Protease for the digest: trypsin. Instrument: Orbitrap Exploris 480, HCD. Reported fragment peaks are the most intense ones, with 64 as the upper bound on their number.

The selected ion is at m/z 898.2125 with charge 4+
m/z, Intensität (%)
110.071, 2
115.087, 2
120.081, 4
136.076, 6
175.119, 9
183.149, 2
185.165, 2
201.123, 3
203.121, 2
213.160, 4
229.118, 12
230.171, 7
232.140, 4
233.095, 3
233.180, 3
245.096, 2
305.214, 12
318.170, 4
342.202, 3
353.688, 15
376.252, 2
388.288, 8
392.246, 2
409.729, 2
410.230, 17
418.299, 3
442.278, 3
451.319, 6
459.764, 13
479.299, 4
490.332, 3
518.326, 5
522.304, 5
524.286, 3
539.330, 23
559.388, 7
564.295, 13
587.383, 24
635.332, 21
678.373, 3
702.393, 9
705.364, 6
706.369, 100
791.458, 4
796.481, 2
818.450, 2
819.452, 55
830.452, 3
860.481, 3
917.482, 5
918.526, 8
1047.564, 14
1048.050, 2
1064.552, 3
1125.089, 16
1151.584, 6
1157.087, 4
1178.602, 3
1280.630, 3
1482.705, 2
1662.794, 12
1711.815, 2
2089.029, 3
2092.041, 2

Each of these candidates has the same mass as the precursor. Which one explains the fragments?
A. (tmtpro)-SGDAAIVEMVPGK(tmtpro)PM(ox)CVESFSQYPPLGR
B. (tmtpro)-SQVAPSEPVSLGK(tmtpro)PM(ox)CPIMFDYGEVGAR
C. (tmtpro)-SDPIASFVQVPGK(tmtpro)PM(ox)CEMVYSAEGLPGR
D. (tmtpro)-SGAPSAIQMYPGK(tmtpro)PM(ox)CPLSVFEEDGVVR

Option A, (tmtpro)-SGDAAIVEMVPGK(tmtpro)PM(ox)CVESFSQYPPLGR. Matches (b and y ions) = 20 for A, 2 for B, 4 for C and 2 for D.

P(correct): 99%
Assigned peaks:
175.119  y1
232.140  y2
442.278  y4
539.330  y5
702.393  y6
830.452  y7
917.482  y8
1064.552  y9
1151.584  y10
1280.630  y11
1482.705  y13
1157.087  y18 2+
392.246  b1
564.295  b3
635.332  b4
706.369  b5
819.452  b6
918.526  b7
1047.564  b8
1178.602  b9
522.304  y5-NH3
1662.794  y15-CH4SO
1125.089  y18-CH4SO 2+
678.373  a5
791.458  a6
185.165  int(IV-CO)
201.123  int(VE-CO)
213.160  int(IV)
229.118  int(VE)
245.096  int(PM(ox))
342.202  int(IVE)
490.332  int(GK(tmtpro))
587.383  int(PGK(tmtpro))
120.081  immonium F
136.076  immonium Y
305.214  cleaved tag